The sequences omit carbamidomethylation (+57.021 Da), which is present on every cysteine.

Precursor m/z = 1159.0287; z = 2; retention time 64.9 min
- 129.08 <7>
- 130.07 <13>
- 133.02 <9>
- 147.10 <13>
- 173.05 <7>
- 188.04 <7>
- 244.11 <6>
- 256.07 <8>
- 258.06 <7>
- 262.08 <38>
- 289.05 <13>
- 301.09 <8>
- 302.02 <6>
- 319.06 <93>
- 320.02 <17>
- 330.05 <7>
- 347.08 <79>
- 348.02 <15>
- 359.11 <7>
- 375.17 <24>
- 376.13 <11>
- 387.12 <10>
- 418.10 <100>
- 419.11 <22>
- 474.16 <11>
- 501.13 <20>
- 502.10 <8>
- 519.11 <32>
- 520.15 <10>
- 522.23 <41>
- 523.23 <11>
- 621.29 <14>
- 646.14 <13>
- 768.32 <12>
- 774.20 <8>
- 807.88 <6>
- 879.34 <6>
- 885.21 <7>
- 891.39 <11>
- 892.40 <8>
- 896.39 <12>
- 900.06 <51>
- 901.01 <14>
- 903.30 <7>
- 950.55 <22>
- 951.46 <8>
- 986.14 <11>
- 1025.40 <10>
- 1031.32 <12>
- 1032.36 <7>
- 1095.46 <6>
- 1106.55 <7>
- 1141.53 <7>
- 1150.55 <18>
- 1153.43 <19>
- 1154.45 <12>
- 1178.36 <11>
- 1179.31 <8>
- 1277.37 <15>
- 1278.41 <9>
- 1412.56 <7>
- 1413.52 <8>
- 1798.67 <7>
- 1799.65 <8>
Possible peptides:
1) CWATPSSDSGDKEQFVFIDK | 0.99
Precursor error: +2.6 ppm; Explained intensity: 71%; Bond coverage: 14 of 19; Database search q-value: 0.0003; Protein match: ZP domain-containing protein (A0A913X4J0)
Peak identities:
129.08 y(1)-H2O
130.07 y(1)-NH3
133.02 a(1)
147.10 y(1)
244.11 y(2)-H2O
262.08 y(2)
319.06 a(2)
330.05 b(2)-NH3
347.08 b(2)
375.17 y(3)
418.10 b(3)
419.11 b(3) 13C
501.13 b(4)-H2O
502.10 b(4)-H2O 13C
519.11 b(4)
520.15 b(4) 13C
522.23 y(4)
523.23 y(4) 13C
621.29 y(5)
768.32 y(6)
807.88 y(14)++
879.34 y(7)-NH3
896.39 y(7)
900.06 y(16)++
950.55 y(17)++
986.14 y(18)++
1025.40 y(8)
1031.32 b(10)-H2O
1153.43 y(9)
1154.45 y(9) 13C
1412.56 y(12)
1798.67 y(16)
1799.65 y(16) 13C

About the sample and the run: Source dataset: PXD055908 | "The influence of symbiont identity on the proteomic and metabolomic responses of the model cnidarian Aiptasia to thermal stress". Derived from Exaiptasia diaphana. Conditions of this sample: material: host tissue fraction (symbionts removed). Peptides were generated by digestion with trypsin. Note that the data were acquired on Orbitrap Fusion Lumos with HCD fragmentation. Fragment m/z values are accurate only to about 0.5.